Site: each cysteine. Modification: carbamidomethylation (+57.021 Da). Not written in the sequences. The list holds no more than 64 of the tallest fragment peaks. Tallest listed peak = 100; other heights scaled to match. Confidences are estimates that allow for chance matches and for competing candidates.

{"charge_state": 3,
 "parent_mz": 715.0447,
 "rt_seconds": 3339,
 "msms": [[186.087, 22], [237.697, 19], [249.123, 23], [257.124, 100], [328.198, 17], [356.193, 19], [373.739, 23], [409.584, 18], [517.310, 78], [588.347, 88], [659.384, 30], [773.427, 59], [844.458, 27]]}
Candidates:
* AGQVLFELDPTQANAAAGITR [0.90]
Monoisotopic mass: 2142.1069 Da
Error: +2.5 ppm
Protein's organism: Caulobacter vibrioides
Observed mass: 2142.112 Da
Stretches of unproven order: A1-Q3, L5-Q12, A17-R21
Peak identities:
y5	517.310
y6	588.347
y7	659.384
y8	773.427
y9	844.458
b3	257.124
b4	356.193
a4	328.198
int. GQ	186.087

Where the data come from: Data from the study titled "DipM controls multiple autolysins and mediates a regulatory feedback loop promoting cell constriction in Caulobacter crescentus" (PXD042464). Source organism: Caulobacter vibrioides. Recorded for this sample: strain: NA1000 derivative; material: cells; extract: anti-FLAG co-immunoprecipitation after formaldehyde crosslinking. Proteins were subjected to digestion with trypsin. Acquisition details: instrument Q Exactive Plus, fragmentation HCD.